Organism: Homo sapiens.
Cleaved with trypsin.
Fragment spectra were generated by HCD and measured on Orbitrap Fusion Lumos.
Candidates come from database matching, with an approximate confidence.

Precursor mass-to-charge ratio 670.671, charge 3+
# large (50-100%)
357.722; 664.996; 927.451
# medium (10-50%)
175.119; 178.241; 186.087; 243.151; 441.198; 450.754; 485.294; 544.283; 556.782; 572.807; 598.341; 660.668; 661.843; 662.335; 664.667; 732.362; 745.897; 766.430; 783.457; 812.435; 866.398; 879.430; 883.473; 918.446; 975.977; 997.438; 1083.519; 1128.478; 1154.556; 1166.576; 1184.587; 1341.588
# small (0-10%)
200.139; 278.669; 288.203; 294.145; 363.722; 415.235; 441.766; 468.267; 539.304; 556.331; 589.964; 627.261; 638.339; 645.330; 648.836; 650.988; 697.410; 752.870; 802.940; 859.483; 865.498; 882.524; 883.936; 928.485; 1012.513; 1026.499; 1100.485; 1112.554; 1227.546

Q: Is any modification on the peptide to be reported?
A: No, none to report.

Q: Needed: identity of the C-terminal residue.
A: R (arginine).

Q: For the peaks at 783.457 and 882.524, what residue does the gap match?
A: Observed difference: 99.067. Matching residue: valine (V). Residue mass: 99.068.

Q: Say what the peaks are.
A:
175.12  y1 +R
485.29  y4 +PGR
243.15  y4++
556.33  y5 +A
278.67  y5++
363.72  y7++ +GL
783.46  y8 +G
882.52  y9 +V
441.77  y9++
572.81  y11++ +MM
752.87  y15++
883.94  y17++ +YV
927.45  y18++ +S
866.40  b8
997.44  b9 +M
1128.48  b10 +M
1227.55  b11 +V
1341.59  b13 +GG
918.45  b18++
468.27  y4-NH3
539.30  y5-NH3
766.43  y8-NH3
865.50  y9-NH3
1100.49  a10
664.67  p-H2O+++
665.00  p-NH3+++

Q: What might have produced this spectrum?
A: RSYVSSGEMMVGGLAPGRR
P(correct): 0.99

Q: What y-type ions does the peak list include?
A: y1, y4, y5, y7, y8, y9, y11, y15, y17 and y18.

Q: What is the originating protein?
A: Glial fibrillary acidic protein (GFAP, P14136), residues 12 to 30.